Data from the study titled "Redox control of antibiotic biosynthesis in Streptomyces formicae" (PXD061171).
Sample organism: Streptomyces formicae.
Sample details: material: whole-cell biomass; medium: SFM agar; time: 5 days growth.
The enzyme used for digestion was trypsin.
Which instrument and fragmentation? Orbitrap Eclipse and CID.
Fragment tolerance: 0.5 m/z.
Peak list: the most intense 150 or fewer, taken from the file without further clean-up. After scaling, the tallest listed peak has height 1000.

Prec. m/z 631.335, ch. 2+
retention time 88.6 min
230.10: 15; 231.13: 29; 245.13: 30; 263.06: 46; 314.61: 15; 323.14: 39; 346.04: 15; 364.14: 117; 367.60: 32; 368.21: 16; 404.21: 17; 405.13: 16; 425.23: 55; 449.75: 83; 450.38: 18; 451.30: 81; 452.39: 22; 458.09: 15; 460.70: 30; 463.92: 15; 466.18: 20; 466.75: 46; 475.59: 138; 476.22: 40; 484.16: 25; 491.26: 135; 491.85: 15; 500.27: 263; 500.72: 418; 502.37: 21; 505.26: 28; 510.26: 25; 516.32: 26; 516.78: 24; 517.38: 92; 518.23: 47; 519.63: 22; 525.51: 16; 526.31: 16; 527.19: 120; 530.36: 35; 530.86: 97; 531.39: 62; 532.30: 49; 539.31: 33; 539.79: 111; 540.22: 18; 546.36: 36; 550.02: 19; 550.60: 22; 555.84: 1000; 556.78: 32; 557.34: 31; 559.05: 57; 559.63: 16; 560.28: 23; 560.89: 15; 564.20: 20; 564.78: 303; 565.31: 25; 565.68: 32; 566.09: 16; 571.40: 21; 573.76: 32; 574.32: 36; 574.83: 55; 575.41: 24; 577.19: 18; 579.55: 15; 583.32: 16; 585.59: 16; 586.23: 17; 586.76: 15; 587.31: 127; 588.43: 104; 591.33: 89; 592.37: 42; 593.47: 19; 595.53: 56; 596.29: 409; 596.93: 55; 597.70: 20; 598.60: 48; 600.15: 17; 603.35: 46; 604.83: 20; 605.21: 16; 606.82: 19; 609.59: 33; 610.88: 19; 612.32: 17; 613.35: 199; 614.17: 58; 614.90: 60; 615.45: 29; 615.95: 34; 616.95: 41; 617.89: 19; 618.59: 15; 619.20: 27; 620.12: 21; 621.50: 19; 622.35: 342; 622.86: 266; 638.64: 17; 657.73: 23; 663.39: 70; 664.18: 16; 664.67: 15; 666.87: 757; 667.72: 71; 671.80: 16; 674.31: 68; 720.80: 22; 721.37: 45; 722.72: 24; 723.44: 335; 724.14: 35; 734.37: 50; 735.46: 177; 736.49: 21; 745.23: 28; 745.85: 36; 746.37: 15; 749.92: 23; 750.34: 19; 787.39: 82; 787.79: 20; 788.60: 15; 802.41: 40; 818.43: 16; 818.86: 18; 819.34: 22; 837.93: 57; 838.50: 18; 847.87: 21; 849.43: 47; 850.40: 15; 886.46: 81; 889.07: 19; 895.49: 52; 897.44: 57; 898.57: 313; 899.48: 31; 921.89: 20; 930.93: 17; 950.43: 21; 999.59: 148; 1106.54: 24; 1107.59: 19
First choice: (tmtpro)-GILFYTED
Chance of being right: 98%
Alternative assignments: none close
Mods: a TMTpro tag on the N-terminus
Chemical formula: C53[13C]7H89N9[15N]2O18
Calculated monoisotopic mass: 1260.6563 Da
Intensity explained: 16%
Bonds covered: 5 of 7
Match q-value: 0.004
Protein match: NAD-dependent glyceraldehyde-3-phosphate dehydrogenase (KY5_1871c, A0A291Q5A1)
Residues: 273-280
Species: Streptomyces formicae
Residues whose order the peaks leave open: G1-I2, E7-D8
Interpreted peaks:
| m/z | ion |
|---|---|
| 245.13 | y2-H2O |
| 263.06 | y2 |
| 364.14 | y3 |
| 527.19 | y4 |
| 588.43 | b3 |
| 622.35 | precursor-H2O 2+ |
| 674.31 | y5 |
| 735.46 | b4 |
| 736.49 | b4 13C |
| 787.39 | y6 |
| 898.57 | b5 |
| 899.48 | b5 13C |
| 999.59 | b6 |